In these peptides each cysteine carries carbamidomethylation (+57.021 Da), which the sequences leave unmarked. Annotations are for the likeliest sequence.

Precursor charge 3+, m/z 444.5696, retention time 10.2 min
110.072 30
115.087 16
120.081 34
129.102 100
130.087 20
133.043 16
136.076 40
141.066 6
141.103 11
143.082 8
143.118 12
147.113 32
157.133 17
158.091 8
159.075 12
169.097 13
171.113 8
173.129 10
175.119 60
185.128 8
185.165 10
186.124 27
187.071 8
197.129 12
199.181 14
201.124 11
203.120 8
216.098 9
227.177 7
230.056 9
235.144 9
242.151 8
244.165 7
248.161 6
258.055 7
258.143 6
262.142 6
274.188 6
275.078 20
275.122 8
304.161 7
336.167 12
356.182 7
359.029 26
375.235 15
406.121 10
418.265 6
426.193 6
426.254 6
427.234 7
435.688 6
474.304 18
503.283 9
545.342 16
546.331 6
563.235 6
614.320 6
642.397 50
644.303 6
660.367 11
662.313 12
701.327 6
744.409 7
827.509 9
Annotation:
  175.119 y1 +R
  375.235 y3 +VT
  474.304 y4 +V
  545.342 y5 +A
  642.397 y6 +P
  827.509 y8 +GK
  275.078 b2 +CN
  406.121 b3 +M
  158.091 y1-NH3
  258.055 b2-NH3
  133.043 a1
Proposed sequence: CNMVGKPAVVTR [0.99]
Mods: only the fixed ones | Elemental formula: C55H98N18O16S2 | Theoretical neutral mass: 1330.6850 Da | Precursor error: +1.5 ppm | Cleavages seen: 8 of 11 | Order not fixed by the main ion series: C1-N2, G5-K6, V10-T11

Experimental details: The peptides result from digestion with trypsin. Instrument used: Q Exactive.